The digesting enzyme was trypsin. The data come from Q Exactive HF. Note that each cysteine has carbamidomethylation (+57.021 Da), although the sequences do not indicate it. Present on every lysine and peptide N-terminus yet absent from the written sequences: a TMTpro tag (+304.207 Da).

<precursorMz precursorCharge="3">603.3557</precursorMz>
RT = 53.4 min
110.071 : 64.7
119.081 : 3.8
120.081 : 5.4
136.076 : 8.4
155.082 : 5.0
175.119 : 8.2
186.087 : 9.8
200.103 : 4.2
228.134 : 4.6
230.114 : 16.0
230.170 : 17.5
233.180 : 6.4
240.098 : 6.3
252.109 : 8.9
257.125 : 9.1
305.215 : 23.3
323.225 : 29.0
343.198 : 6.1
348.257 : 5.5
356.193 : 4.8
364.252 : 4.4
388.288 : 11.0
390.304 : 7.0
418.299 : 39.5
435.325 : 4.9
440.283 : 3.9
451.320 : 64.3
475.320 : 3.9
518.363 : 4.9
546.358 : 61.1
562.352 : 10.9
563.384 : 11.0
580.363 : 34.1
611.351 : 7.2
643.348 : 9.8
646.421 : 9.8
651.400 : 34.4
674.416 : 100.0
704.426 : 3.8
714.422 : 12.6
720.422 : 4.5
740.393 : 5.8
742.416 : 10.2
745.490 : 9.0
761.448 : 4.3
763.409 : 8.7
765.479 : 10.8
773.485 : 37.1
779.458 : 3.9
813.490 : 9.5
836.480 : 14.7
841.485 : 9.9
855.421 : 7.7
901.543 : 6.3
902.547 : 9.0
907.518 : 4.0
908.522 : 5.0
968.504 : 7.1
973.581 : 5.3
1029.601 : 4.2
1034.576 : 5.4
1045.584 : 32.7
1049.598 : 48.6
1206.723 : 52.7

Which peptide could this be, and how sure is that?
LQQVQAGQAEK
Confidence: 99%
Alternatives: -

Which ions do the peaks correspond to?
{"b3": 674.416, "y1": 451.320, "b2": 546.358, "b1": 418.299, "b4": 773.485, "y3": 651.400, "y2": 580.363, "whole tag": 305.215, "y5": 836.480, "y2-H2O": 562.352, "a3": 646.421, "int GQ": 186.087, "int QQ": 257.125, "a4": 745.490, "a1": 390.304, "b5": 901.543, "a2": 518.363, "int QQV": 356.193, "int QV": 228.134, "y4-H2O": 761.448, "int QA": 200.103, "b7": 1029.601, "y6": 907.518, "y4": 779.458}

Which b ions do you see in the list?
b1, b2, b3, b4, b5 and b7.